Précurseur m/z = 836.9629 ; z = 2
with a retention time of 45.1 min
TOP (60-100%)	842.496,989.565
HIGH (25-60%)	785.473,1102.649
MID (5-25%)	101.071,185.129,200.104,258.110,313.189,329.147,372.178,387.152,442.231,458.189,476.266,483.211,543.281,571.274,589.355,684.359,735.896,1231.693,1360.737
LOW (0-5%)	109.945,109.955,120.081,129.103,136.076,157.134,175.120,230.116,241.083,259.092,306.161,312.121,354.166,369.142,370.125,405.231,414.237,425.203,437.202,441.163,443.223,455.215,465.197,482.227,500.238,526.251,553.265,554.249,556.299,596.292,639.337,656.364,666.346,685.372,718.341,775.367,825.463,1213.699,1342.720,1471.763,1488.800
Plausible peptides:
- IAQEEIFGPVLAVMR, probability 0.99
Molecular formula: C76H125N19O21S
Calculated mass: 1671.9018 Da
Error: +5.6 ppm
Matched intensity: 90%
Cleavages seen: 12 of 14
Protein: L-glutamate gamma-semialdehyde dehydrogenase (putA, Q725V6)
Position in protein: 887-901
Ions assigned: y1 (175.120), y2 (306.161), y3 (405.231), y4 (476.266), y5 (589.355), y7 (785.473), y8 (842.496), y9 (989.565), y10 (1102.649), y11 (1231.693), y12 (1360.737), y13 (1488.800), b2 (185.129), b3 (313.189), b4 (442.231), b5 (571.274), b6 (684.359), y8-NH3 (825.463), y12-H2O (1342.720), y13-NH3 (1471.763), y13-H2O++ (735.896), b4-NH3 (425.203), b5-H2O (553.265), b5-NH3 (554.249), b6-H2O (666.346), a2 (157.134), a4 (414.237), a5 (543.281), a6 (656.364), internal AQ (200.104), internal QE-CO (230.116), internal EE-H2O (241.083), internal QE (258.110), internal EE (259.092), internal AQE (329.147), internal EEI-H2O (354.166), internal QEE-H2O (369.142), internal EEI (372.178), internal QEE (387.152), internal AQEE (458.189), internal QEEI (500.238), imm(Q) (101.071), imm(F) (120.081)

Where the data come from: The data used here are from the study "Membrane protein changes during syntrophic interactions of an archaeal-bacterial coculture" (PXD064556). The study covers Nitratidesulfovibrio vulgaris str. Hildenborough and Methanococcus maripaludis S2. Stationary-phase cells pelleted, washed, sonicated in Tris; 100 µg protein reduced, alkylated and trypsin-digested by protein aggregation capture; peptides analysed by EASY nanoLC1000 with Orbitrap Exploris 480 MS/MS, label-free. Sample details: material: whole cells; medium: CCMA medium, anaerobic, 37 °C; time: stationary phase. The proteins were cleaved with trypsin. Which instrument and fragmentation? Orbitrap Exploris 480 and HCD.